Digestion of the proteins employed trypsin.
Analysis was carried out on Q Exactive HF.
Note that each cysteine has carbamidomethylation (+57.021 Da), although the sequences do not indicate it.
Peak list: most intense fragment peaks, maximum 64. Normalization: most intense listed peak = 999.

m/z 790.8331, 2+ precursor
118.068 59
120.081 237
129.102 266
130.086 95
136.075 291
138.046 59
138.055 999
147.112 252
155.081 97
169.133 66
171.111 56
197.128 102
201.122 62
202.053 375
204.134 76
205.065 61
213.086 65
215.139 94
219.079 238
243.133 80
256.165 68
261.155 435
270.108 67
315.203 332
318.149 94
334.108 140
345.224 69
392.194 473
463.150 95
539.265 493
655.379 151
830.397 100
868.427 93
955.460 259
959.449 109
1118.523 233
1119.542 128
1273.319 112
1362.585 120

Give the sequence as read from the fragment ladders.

The precursor ion (m/z 790.8331, charge 2+) has a neutral mass of 1579.652 Da.

y-ion series, C-terminus onward, starting at 19.018 (water plus a proton):
y1 147.112: +128.094 = K
y2 204.134: +57.022 = G
y3 261.155: +57.021 = G
y4 392.194: +131.039 = M
y5 539.265: +147.071 = F
y? 868.427: +329.162 = a gap, not read here
y? 955.460: +87.033 = S
y? 1118.523: +163.063 = Y
y? 1362.585: +244.062 = tentatively D + E, order unknown
From the last y ion to the intact peptide (MH+): 218.07 = tentatively A + M(+15.99), or M + S, order unknown

b-ion ladder, read starting at the N-terminus, from a single proton (1.007):
b2 219.079: +218.072 = tentatively A + M(+15.99), or M + S, order unknown
b3 334.108: +115.029 = D
b4 463.150: +129.042 = E

Putting the steps together: <218.072>DEYS<329.162>FMGGK. This is not a full sequence.

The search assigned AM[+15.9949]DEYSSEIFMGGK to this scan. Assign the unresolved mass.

Gap 218.072 -> AM[+15.9949] (218.073)
Gap 329.162 -> SEI (329.159)
Whole peptide: calculated 1579.653 Da, measured 1579.652.

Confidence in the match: 0.99
Explained peaks: 120.081: immonium F, 129.102: y1-H2O, 130.086: y1-NH3, 136.075: immonium Y, 147.112: y1, 155.081: b2-CH4SO, 204.134: y2, 215.139: int(EI-CO), 219.079: b2, 243.133: int(EI), 261.155: y3, 270.108: b3-CH4SO, 334.108: b3, 392.194: y4, 463.150: b4, 539.265: y5, 868.427: y8, 955.460: y9, 1118.523: y10, 1362.585: y12